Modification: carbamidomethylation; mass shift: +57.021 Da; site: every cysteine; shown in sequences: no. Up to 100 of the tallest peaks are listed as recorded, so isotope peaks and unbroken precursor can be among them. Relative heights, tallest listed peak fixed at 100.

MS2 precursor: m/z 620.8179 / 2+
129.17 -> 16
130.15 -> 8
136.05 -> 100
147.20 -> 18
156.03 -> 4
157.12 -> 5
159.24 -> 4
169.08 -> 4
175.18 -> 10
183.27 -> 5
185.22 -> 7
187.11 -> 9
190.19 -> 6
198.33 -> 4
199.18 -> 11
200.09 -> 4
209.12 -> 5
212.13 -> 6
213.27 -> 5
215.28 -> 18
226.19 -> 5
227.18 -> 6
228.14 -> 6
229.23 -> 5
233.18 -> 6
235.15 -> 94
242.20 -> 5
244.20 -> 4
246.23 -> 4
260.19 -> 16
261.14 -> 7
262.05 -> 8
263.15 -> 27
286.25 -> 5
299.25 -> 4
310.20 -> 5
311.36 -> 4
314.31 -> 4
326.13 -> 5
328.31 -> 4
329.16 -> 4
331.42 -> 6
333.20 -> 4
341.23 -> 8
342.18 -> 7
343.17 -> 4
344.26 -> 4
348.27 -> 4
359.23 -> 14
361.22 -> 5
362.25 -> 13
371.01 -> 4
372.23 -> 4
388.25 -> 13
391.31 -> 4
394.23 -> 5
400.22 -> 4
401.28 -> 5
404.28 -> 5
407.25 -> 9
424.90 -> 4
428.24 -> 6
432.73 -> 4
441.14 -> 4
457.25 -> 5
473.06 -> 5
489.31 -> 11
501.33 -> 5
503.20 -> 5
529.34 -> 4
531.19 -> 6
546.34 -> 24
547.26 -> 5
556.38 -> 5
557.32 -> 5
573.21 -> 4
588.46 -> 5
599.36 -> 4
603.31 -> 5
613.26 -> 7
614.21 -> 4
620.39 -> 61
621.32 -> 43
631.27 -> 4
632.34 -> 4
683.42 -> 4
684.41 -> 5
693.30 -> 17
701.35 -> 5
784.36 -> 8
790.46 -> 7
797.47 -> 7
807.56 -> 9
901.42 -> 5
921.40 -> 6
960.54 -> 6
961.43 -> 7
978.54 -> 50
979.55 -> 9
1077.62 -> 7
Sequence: YVGNNFGTGALK
Conf.: very strong
Modified residues: none
Intensity explained: 35%
Cleavages seen: 10 of 11
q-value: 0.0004
Protein: DNA-directed RNA polymerase I subunit RPA49 (POLR1E, Q9GZS1)
Location: 69-80
Protein's organism: Homo sapiens
Neutral mass: 1239.621 Da
Order not fixed by the main ion series: G9-A10
Annotation: 129.17 y1-H2O | 147.20 y1 | 235.15 a2 | 242.20 y2-H2O | 260.19 y2 | 263.15 b2 | 388.25 y4 | 489.31 y5 | 529.34 y6-NH3 | 531.19 b5-NH3 | 546.34 y6 | 547.26 y6 iso1 | 693.30 y7 | 790.46 y8-NH3 | 807.56 y8 | 921.40 y9 | 960.54 y10-H2O | 978.54 y10 | 979.55 y10 iso1 | 1077.62 y11

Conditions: Source species: Homo sapiens. Conditions of this sample: run type: fraction series; strain: HCCLM3; material: cultured cells; health: hepatocellular carcinoma; medium: DMEM with 10% fetal bovine serum; extract: whole-cell lysate tryptic peptides, high-pH reversed-phase fractionated; fraction: 4. Peptides were generated by digestion with trypsin. Peptides were fragmented with HCD and the spectra were recorded on Q Exactive HF. Low-resolution MS/MS; allow 0.5 m/z on fragment masses.